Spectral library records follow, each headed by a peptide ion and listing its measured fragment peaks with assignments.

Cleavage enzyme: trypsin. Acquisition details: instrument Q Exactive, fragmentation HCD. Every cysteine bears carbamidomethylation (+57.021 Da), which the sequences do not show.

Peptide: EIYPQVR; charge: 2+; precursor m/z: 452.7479
72.081: 100 Imm-V, 70.066: 84 Imm-P, 86.097: 50 Imm-L/I, 136.076: 46 Imm-Y, 84.045: 25 Imm-E-18, 102.055: 22 a1, 201.123: 21, 499.298: 20 y4, 143.118: 20, 233.128: 19 internal-YP-28,
175.119: 18 y1, 215.138: 16 a2, 197.128: 15, 120.081: 12, 250.153: 11 y4^2, 112.087: 10 Imm-R-17, 129.102: 9, 101.071: 8 Imm-Q, 84.081: 8, 159.091: 8,
115.087: 8, 229.118: 7, 232.139: 7, 129.066: 7, 110.072: 6, 379.207: 6, 74.061: 6, 261.122: 6 internal-YP, 169.133: 6, 450.246: 6,
269.123: 5, 286.150: 5, 171.112: 5, 415.193: 5, 200.102: 5, 243.134: 4 b2, 675.308: 4, 518.271: 4, 158.092: 4 y1-17, 183.113: 4,
147.113: 4, 514.263: 4, 272.173: 4, 662.359: 4 y5, 249.159: 4, 130.050: 4, 551.292: 4, 157.108: 3 y1-18, 225.122: 3 b2-18, 390.165: 3,
226.118: 2 internal-PQ, 170.060: 2, 199.181: 2, 402.244: 2 y3, 96.907: 2, 546.263: 2, 213.087: 2, 88.040: 2, 274.187: 2 y2, 132.081: 2,
212.103: 2, 130.087: 2, 159.113: 2, 89.071: 2
Chance of being right: 99%

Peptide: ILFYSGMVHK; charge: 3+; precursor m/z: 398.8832
86.097: 100 Imm-L/I, 120.081: 54 Imm-F, 136.076: 33 Imm-Y, 283.144: 25 internal-FY-28, 199.181: 23 a2, 658.335: 20 y6, 233.165: 16 internal-LF-28, 284.172: 14 y2, 110.072: 12 Imm-H, 821.398: 11 y7,
266.161: 9 y2-18, 129.103: 7 y1-18, 227.175: 7 b2, 571.300: 7 y5, 261.159: 5 internal-LF, 130.086: 4 y1-17, 383.239: 4 y3, 311.139: 4 internal-FY, 175.119: 4, 96.904: 4,
84.082: 4 Imm-K-17, 147.113: 4 y1, 440.263: 4, 244.165: 4, 512.228: 3, 237.135: 3 internal-VH, 156.076: 3, 104.053: 3 Imm-M, 327.725: 2, 640.324: 2 y6-18,
84.045: 1, 103.055: 1, 803.386: 1 y7-18, 223.107: 1, 120.090: 1, 91.055: 1, 276.102: 1 internal-SGM, 465.225: 1, 969.468: 1, 484.234: 1,
197.127: 1, 530.240: 1, 86.102: 1, 675.295: 1, 209.139: 1 internal-VH-28, 804.375: 1 y7-17, 968.461: 1 y8
Chance of being right: 99%

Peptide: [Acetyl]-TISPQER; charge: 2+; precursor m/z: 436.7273
86.097: 100 Imm-L/I, 120.081: 66, 529.271: 29 y4, 175.119: 27 y1, 173.128: 24 internal-IS-28, 239.139: 21 b2-18, 70.066: 16 Imm-P, 136.075: 15, 74.061: 14 Imm-T, 616.302: 14 y5,
265.139: 14 y4^2, 201.123: 12 internal-IS, 272.171: 11, 72.081: 8, 440.232: 6, 205.097: 6, 87.056: 6, 84.081: 6, 177.102: 6, 129.102: 5,
439.229: 5, 69.071: 4, 471.291: 4, 211.143: 3, 200.139: 3, 101.071: 3 Imm-Q, 144.065: 2 b1, 319.140: 2, 86.091: 2, 96.908: 2,
120.090: 2, 116.071: 2 a1, 432.221: 2 y3, 226.119: 2 internal-PQ, 158.093: 2 y1-17, 276.166: 2, 102.055: 2 Imm-E, 84.045: 2 Imm-E-18, 143.118: 2, 553.319: 2,
115.087: 2, 86.102: 2, 96.903: 2, 195.113: 2, 207.112: 2, 159.091: 1, 147.113: 1, 159.077: 1, 344.182: 1 b3, 126.055: 1,
261.157: 1, 472.289: 1, 304.159: 1 y2, 131.081: 1, 183.113: 1 internal-IS-18, 185.165: 1, 552.309: 1, 87.854: 1, 157.097: 1, 224.865: 1,
116.887: 1, 118.541: 1, 89.905: 1, 113.071: 1
Chance of being right: 99%

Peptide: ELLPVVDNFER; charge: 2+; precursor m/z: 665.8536
975.490: 100 y8, 243.134: 76 b2, 215.139: 68 a2, 779.368: 47 y6, 169.134: 44 internal-PV-28, 197.129: 39 internal-PV, 488.248: 37 y8^2, 565.273: 19 y4, 680.300: 19 y5, 225.123: 18 b2-18,
878.434: 17 y7, 175.119: 14 y1, 120.081: 14 Imm-F, 136.076: 7, 1088.571: 6 y9, 129.102: 6, 108.389: 5, 296.197: 5 internal-PVV, 544.789: 5 y9^2, 356.218: 4 b3,
102.055: 4 a1, 183.149: 4 internal-LP-28, 310.212: 4 internal-LPV, 159.092: 3, 211.144: 3 internal-LP, 116.071: 3, 108.501: 3, 96.908: 3, 272.174: 3, 143.118: 2,
958.462: 2 y8-17, 101.071: 2, 338.208: 2 b3-18, 304.161: 2 y2, 187.144: 2, 411.224: 2 internal-PVVD, 201.124: 2, 147.113: 2, 902.469: 2, 975.665: 2,
110.072: 1, 129.066: 1, 621.312: 1, 200.140: 1, 316.097: 1, 186.088: 1, 752.360: 1, 245.112: 1, 197.110: 1, 637.314: 1,
199.181: 1, 158.092: 1 y1-17, 130.086: 1, 244.162: 1
Chance of being right: 99%